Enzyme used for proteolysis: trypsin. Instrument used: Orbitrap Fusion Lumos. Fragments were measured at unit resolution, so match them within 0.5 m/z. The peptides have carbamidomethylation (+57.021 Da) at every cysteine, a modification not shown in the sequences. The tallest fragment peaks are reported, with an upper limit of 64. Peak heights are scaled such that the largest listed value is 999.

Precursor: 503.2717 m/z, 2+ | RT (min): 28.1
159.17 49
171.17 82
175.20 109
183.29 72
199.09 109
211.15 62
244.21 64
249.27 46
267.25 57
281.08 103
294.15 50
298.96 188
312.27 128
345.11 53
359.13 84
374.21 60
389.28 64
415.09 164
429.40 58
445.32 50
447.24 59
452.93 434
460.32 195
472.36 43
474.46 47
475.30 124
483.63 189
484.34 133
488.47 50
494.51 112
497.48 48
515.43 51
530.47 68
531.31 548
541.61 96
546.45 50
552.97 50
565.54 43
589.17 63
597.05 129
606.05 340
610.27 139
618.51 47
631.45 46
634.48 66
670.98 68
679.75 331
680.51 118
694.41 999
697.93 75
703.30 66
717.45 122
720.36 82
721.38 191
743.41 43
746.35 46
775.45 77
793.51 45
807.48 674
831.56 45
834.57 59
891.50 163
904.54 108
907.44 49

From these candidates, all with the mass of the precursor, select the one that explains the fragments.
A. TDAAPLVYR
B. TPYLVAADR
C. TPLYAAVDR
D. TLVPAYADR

Pick C, TPLYAAVDR. Matched b and y ions: 5 for A, 8 for B, 13 for C and 4 for D.

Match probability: 99%
Ions assigned: 694.41 = y6, 807.48 = y7, 531.31 = y5, 452.93 = y8 2+, 460.32 = y4, 312.27 = b3, 475.30 = b4, 494.51 = precursor-H2O 2+, 199.09 = b2, 175.20 = y1, 904.54 = y8, 171.17 = a2, 389.28 = y3, 294.15 = b3-H2O, 546.45 = b5, 831.56 = b8